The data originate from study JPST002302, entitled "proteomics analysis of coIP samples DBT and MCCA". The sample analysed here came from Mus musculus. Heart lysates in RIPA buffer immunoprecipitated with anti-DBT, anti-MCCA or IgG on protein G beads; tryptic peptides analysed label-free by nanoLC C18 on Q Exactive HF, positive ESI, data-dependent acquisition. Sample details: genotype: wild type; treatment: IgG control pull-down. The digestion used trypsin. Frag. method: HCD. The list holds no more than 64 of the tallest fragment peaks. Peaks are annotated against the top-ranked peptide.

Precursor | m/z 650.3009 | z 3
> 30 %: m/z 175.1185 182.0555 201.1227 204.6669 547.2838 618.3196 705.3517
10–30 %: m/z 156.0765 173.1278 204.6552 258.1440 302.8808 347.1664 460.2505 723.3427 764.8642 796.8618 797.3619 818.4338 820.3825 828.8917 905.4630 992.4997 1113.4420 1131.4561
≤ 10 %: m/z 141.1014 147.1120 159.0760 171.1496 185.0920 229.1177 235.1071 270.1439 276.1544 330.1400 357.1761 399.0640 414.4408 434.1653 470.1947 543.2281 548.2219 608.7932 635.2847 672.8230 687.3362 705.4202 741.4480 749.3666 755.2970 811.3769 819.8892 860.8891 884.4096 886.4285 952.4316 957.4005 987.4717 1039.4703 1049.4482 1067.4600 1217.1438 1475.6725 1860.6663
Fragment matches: nothing assigned
Putative peptide: unknown